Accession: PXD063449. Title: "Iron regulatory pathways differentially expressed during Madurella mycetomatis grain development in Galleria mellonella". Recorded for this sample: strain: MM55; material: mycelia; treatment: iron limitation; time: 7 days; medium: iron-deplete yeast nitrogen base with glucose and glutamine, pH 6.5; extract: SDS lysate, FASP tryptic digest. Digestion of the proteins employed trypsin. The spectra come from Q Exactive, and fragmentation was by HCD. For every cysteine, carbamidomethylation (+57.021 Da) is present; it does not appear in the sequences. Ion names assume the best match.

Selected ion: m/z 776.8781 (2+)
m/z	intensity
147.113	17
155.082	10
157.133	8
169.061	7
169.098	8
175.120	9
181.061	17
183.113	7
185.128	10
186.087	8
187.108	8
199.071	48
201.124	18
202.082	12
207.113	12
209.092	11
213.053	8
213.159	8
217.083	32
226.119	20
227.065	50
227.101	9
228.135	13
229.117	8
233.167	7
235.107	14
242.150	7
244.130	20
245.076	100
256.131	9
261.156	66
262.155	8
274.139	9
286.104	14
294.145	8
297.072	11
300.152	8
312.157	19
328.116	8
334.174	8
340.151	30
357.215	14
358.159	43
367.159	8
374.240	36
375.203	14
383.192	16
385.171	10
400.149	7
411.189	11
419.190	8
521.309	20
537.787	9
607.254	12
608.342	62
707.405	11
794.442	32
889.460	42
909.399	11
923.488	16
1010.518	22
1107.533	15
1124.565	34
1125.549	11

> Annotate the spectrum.
y1 at 147.113; y2 at 261.156; y3 at 374.240; y4 at 521.309; y5 at 608.342; y6 at 707.405; y7 at 794.442; y8 at 923.488; y9 at 1010.518; y10 at 1124.565; b2 at 245.076; b3 at 358.159; y2-17 at 244.130; y3-17 at 357.215; y10-17 at 1107.533; b2-18 at 227.065; b3-18 at 340.151; b4-18 at 411.189; a2 at 217.083; internal-LA-28 at 157.133; internal-SV-18 at 169.098; internal-LA at 185.128; internal-AN at 186.087; internal-SV at 187.108; internal-DL-28 at 201.124; internal-NS at 202.082; internal-SF-28 at 207.113; internal-LN at 228.135; internal-DL at 229.117; internal-SF at 235.107; internal-SVS-18 at 256.131; internal-SVS at 274.139; internal-FLN at 375.203

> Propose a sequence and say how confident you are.
EDLANSESVSFLNK 0.99